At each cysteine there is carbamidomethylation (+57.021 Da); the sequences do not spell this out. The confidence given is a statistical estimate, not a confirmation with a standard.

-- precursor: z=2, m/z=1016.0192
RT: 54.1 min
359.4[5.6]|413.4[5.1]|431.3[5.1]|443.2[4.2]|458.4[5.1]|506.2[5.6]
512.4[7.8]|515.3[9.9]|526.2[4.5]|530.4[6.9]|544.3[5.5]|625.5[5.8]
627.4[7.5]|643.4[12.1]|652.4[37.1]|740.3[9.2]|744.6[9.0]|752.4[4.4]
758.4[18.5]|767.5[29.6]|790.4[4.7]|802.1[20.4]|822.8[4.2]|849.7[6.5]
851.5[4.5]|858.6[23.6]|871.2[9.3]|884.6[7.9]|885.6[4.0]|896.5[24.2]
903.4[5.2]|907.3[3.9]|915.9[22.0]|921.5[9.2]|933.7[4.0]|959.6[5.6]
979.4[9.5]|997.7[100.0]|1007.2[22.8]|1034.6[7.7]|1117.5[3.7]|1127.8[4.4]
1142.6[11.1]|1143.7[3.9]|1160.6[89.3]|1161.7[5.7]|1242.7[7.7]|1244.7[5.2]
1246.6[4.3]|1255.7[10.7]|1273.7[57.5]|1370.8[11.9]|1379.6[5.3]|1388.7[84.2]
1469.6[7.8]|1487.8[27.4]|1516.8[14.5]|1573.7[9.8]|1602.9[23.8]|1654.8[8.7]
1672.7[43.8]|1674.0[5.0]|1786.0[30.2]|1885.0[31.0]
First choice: ISDIDVDLYTEDHGVIVK - confident
Monoisotopic mass: 2030.0208 Da | Matched intensity: 87% | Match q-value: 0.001 | Observed mass: 2030.024 Da | Stretches of unproven order: none
Annotation:
997.7  y9
1160.6  y10
1388.7  y12
1273.7  y11
1672.7  b15
652.4  y6
1885.0  b17
1786.0  b16
767.5  y7
1487.8  y13
896.5  y8
1602.9  y14
858.6  y15(2+)
1007.2  precursor-H2O(2+)
915.9  y16(2+)
802.1  y14(2+)
758.4  b7
1516.8  b13
643.4  b6
1370.8  y12-H2O
1142.6  y10-H2O
1255.7  y11-H2O
515.3  y5
1573.7  b14
979.4  y9-H2O
871.2  b8
740.3  b7-H2O
744.6  y13(2+)
1654.8  b15-H2O
1034.6  b9
849.7  y15-H2O(2+)
625.5  b6-H2O
1161.7  y10 13C
959.6  y17(2+)
359.4  y3
544.3  b5
1379.6  b12
458.4  y4
526.2  b5-H2O
1246.6  b11-H2O
1117.5  b10-H2O

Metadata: In terms of species, the sample is from Oncorhynchus mykiss. Sample details: material: egg; extract: 1% SDS lysate, in-gel trypsin digest. The proteins had been digested by trypsin. Tandem mass spectra were obtained on LTQ Orbitrap Elite by means of CID fragmentation. The fragment scans are low resolution (about ±0.5 m/z).